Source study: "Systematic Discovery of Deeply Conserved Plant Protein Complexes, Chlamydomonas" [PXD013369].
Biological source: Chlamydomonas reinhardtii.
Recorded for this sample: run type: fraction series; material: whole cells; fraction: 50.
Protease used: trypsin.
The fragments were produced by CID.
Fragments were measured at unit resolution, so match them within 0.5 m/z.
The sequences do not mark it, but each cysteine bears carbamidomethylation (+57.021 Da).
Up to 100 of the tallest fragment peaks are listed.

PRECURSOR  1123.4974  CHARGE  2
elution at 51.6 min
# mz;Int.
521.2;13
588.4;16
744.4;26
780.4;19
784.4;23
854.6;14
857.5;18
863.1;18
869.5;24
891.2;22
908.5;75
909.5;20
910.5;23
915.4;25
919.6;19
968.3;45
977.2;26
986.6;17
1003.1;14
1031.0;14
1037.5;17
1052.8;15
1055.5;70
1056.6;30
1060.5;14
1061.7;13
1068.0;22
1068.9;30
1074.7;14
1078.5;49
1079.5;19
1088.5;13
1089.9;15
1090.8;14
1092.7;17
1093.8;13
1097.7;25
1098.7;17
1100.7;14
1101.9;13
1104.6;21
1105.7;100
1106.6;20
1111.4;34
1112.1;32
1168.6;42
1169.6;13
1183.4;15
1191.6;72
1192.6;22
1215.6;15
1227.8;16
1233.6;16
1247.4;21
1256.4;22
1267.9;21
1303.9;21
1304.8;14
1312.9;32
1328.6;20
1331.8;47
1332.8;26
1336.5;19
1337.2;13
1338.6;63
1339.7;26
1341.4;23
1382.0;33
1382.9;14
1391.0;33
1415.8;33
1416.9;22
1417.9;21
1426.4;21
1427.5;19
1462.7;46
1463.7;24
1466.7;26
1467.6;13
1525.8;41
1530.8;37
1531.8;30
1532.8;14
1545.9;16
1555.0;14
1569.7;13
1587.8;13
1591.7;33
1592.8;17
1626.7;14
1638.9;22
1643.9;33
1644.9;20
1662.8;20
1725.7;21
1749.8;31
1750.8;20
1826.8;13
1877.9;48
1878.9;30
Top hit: HACGASAEMYLFGACVTSWK
Conf.: almost certain
Modifications: only the fixed ones
Formula: C98H144N26O29S3
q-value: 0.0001
Neutral mass: 2244.980 Da
Fragment assignments:
  521.2 y4
  780.4 y6
  784.4 b8
  908.5 y8
  909.5 y8 isotope
  915.4 b9
  1055.5 y9
  1056.6 y9 isotope
  1060.5 b10-H2O
  1078.5 b10
  1079.5 b10 isotope
  1168.6 y10
  1169.6 y10 isotope
  1191.6 b11
  1192.6 b11 isotope
  1331.8 y11
  1332.8 y11 isotope
  1338.6 b12
  1339.7 b12 isotope
  1462.7 y12
  1463.7 y12 isotope
  1466.7 b14
  1467.6 b14 isotope
  1591.7 y13
  1592.8 y13 isotope
  1626.7 b15
  1662.8 y14
  1725.7 b16
  1749.8 y15
  1750.8 y15 isotope
  1826.8 b17
  1877.9 y17
  1878.9 y17 isotope